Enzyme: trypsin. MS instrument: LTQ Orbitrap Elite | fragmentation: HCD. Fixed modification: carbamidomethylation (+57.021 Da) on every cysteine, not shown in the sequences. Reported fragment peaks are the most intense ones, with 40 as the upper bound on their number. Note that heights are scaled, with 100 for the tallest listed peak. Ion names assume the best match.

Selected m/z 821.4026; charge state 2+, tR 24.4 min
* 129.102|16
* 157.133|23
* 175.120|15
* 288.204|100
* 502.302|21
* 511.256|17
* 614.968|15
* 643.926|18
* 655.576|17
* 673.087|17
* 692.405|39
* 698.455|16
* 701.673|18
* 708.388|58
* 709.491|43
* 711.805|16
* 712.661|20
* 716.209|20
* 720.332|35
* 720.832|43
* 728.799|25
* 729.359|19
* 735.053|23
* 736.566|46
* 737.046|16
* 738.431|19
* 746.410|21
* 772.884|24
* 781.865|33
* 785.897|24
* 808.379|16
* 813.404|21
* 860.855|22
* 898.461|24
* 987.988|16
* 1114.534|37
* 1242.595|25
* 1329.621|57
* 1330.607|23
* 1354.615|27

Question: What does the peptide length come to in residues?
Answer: Number of residues: 15.

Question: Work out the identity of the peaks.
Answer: {"175.120": "y1 +R", "288.204": "y2 +L", "502.302": "y4 +VD", "738.431": "y6 +HV", "898.461": "y7 +C", "1114.534": "y9 +SE", "1242.595": "y11 +GA", "1329.621": "y12 +S", "785.897": "y14(2+) +LQ", "1354.615": "b13", "720.332": "y13-18(2+)", "720.832": "y13-17(2+)", "511.256": "b6-17", "157.133": "a2"}

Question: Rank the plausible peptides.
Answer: ALQSGASECHVVDLR, 99%

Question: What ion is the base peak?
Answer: The annotation at m/z 288.204 is y2, which stands for the last 2 residues (LR), charge 1+.

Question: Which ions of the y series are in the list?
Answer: y1, y2, y4, y6, y7, y9, y11, y12 and y14.